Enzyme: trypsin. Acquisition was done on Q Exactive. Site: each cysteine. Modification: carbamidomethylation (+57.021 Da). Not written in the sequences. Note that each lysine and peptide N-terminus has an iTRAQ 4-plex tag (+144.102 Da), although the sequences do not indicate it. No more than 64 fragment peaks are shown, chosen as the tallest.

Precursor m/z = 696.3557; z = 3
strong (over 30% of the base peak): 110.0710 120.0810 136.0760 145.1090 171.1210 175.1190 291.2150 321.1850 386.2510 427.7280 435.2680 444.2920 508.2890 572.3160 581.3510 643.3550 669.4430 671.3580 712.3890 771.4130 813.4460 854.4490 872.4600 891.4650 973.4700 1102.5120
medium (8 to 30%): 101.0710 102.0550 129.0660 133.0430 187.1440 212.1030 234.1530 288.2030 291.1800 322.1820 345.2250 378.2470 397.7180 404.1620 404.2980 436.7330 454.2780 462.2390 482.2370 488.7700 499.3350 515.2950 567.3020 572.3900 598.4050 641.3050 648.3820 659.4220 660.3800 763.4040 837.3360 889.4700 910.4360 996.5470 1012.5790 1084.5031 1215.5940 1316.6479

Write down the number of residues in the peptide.
17 amino acid residues.

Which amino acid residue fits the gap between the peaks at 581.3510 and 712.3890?
The distance between the peaks is 131.0380, which fits the residue mass of methionine (M), 131.0405.

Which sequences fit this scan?
LQEGAQTLECTMHGVLR, probability 99%

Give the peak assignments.
y1 175.12
y2 288.20
y4 444.29
y5 581.35
y5++ 291.18
y6 712.39
y7 813.45
y8 973.47
y9 1102.51
y10 1215.59
y11 1316.65
b2 386.25
b3 515.30
b4 572.32
b5 643.36
b6 771.41
b7 872.46
y9-H2O 1084.50
b7-H2O 854.45
GA internal 129.07
imm(Q) 101.07
imm(E) 102.06
imm(H) 110.07
imm(C(cam)) 133.04
cleaved tag 145.11